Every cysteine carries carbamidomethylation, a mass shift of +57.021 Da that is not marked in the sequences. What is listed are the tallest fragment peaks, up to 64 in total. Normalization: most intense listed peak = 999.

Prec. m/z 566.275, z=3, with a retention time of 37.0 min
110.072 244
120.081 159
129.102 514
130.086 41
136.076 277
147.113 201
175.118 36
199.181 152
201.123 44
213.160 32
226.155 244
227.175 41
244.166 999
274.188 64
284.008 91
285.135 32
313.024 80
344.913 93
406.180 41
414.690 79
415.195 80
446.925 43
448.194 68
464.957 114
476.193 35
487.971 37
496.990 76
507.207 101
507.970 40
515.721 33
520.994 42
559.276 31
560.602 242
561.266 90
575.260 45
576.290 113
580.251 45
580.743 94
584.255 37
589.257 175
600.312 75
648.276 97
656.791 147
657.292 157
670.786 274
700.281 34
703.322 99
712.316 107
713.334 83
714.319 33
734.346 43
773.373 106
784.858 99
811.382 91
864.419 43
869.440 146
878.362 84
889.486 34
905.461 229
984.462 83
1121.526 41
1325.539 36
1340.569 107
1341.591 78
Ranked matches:
  KYFHHN(deam)SDFYIPK (confidence 99%)
Molecular formula: C82H109N19O21; Backbone bonds with an ion: 10 of 12; Species: Homo sapiens; Order taken from the database: F3-H4, S7-D8
Fragment assignments:
110.072,immonium H
120.081,immonium F
129.102,y1-18
130.086,y1-17
136.076,immonium Y
147.113,y1
226.155,y2-18
244.166,y2
285.135,int(FH)
406.180,b6-17^2
414.690,b6^2
415.195,b6^2 13C
448.194,int(YFH)
507.207,b8-17^2
515.721,b8^2
560.602,precursor-17^3
561.266,y9^2
576.290,b4
580.251,b9-18^2
580.743,b9-17^2
589.257,b9^2
670.786,b10^2
703.322,y11^2
784.858,y12^2
869.440,y7
984.462,y8
1121.526,y9
1340.569,b10

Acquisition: Sample species: Homo sapiens. Digested with trypsin. Fragmentation mode: HCD.